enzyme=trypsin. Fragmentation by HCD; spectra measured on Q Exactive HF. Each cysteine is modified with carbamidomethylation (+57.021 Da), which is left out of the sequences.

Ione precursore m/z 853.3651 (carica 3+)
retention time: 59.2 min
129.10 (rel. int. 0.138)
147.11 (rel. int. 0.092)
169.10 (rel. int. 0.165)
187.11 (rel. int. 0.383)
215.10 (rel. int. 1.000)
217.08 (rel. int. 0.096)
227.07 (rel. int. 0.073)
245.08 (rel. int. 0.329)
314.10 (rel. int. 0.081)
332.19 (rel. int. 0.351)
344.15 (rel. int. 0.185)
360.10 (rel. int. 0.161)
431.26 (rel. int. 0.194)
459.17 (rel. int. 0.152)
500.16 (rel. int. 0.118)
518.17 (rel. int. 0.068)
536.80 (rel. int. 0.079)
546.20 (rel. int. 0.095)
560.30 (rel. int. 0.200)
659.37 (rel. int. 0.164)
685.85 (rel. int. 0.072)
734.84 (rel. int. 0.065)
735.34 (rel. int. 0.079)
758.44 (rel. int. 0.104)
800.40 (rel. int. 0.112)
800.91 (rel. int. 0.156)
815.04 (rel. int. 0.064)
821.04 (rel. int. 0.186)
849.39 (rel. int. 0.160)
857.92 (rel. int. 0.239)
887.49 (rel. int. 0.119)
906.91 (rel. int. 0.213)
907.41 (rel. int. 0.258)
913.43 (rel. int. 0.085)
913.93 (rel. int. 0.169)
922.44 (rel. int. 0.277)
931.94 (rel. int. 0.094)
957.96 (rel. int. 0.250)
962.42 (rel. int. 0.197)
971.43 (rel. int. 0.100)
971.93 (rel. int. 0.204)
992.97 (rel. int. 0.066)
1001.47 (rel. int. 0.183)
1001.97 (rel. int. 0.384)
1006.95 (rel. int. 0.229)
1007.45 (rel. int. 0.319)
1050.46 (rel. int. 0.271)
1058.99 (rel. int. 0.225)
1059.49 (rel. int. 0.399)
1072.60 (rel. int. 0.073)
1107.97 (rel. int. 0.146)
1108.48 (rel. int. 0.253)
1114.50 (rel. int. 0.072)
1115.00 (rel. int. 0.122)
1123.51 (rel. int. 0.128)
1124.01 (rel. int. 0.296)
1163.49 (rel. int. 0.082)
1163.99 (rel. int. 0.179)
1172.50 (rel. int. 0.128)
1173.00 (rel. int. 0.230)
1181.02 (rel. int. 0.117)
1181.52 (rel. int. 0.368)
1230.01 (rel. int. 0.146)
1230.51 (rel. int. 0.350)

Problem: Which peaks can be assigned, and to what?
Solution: 147.11 y1, 332.19 y3, 431.26 y4, 560.30 y5, 659.37 y6, 758.44 y7, 887.49 y8, 1072.60 y10, 536.80 y10^2, 734.84 y13^2, 849.39 y15^2, 906.91 y16^2, 971.43 y17^2, 1006.95 y18^2, 1050.46 y19^2, 1107.97 y20^2, 1172.50 y21^2, 1230.01 y22^2, 215.10 b2, 344.15 b3, 459.17 b4, 546.20 b5, 129.10 y1-H2O, 685.85 y13-H3PO4^2, 800.40 y15-H3PO4^2, 857.92 y16-H3PO4^2, 922.44 y17-H3PO4^2, 962.42 y17-H2O^2, 957.96 y18-H3PO4^2, 1001.47 y19-H3PO4^2, 1058.99 y20-H3PO4^2, 1123.51 y21-H3PO4^2, 1163.49 y21-H2O^2, 1163.99 y21-NH3^2, 1181.02 y22-H3PO4^2, 187.11 a2, 217.08 int. DT, 227.07 int. DE-H2O, 245.08 int. DE, 360.10 int. DED, 735.34 y13^2 isotope, 800.91 y15-H3PO4^2 isotope, 907.41 y16^2 isotope, 971.93 y17^2 isotope, 1001.97 y19-H3PO4^2 isotope, 1007.45 y18^2 isotope, 1059.49 y20-H3PO4^2 isotope, 1108.48 y20^2 isotope, 1124.01 y21-H3PO4^2 isotope, 1173.00 y21^2 isotope, 1230.51 y22^2 isotope

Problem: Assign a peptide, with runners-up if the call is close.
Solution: VDEDSAEDTQS(ph)NDGKEVVEVGQK (firm)

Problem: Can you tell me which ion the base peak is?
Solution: The signal at m/z 215.10 corresponds to b2, namely the first 2 residues (VD), charge 1+.

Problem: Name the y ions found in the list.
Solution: y1, y3, y4, y5, y6, y7, y8, y10, y13, y15, y16, y17, y18, y19, y20, y21 and y22.